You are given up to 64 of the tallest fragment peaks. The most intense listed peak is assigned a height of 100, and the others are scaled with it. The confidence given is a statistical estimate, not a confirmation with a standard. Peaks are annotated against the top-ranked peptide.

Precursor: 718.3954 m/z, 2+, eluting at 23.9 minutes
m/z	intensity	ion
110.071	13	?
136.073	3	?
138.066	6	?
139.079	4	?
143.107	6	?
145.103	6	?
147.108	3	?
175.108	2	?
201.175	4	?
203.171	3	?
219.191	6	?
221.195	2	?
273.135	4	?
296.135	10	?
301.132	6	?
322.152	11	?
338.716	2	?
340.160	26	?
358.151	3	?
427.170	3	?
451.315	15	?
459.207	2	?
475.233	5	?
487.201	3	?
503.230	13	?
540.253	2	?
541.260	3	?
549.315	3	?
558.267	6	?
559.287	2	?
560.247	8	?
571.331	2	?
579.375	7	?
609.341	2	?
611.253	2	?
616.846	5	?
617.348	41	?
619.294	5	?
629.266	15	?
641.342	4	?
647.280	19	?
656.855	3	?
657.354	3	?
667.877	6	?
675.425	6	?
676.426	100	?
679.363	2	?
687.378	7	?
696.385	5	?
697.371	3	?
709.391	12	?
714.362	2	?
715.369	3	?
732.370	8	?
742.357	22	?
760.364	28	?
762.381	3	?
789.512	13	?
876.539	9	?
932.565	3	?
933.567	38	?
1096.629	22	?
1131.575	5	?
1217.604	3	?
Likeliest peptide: none found

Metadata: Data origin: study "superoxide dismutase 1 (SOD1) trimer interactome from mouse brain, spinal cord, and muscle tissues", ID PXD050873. Material from Mus musculus was analysed. The proteins had been digested by trypsin. These spectra were measured on 5800 TOF/TOF.